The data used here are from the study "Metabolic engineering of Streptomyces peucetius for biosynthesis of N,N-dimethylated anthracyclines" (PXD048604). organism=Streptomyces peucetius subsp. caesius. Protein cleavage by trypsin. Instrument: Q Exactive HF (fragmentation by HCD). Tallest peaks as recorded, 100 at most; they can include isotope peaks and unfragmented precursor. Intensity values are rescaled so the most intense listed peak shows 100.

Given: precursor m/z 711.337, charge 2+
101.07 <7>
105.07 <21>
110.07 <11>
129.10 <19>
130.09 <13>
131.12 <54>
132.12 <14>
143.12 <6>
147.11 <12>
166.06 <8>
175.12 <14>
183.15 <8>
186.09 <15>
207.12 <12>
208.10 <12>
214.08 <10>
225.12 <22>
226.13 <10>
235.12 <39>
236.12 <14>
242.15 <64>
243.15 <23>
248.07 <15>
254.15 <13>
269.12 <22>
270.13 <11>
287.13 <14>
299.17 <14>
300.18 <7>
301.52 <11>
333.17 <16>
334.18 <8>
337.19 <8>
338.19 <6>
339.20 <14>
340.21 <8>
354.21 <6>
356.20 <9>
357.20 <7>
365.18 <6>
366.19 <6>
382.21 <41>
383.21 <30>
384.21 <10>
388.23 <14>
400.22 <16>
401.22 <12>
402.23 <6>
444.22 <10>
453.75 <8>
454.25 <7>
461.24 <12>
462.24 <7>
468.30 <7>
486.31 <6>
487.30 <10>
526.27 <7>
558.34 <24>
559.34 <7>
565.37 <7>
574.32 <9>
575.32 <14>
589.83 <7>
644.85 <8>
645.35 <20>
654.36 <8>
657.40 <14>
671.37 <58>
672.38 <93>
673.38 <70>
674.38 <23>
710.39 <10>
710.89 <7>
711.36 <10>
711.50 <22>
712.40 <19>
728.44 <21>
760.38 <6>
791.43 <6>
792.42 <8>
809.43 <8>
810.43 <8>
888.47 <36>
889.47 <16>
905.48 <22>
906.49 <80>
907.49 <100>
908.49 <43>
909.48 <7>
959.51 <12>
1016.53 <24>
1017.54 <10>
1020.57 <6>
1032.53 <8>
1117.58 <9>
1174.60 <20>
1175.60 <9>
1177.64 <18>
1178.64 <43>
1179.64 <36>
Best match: SC(cam)GTGAC(cam)AVAVAAAR
Probability correct: 99%
Competing matches: none in contention
Modified residues: carbamidomethylation on C2 and carbamidomethylation on C7; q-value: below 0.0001; Protein: Diaminopimelate epimerase (dapF, A0ABY6IFA7); Residues: 232-246; Protein's organism: Streptomyces peucetius; Precursor neutral mass: 1420.659 Da; Order not fixed by the main ion series: S1-C2
Peak labels:
y1	175.12
b2	248.07
y4	388.23
y5	487.30
y6	558.34
y6 isotope	559.34
y7	657.40
y8	728.44
y9	888.47
y9 isotope	889.47
y10	959.51
y11	1016.53
y11 isotope	1017.54
y12	1117.58
y13	1174.60
y13 isotope	1175.60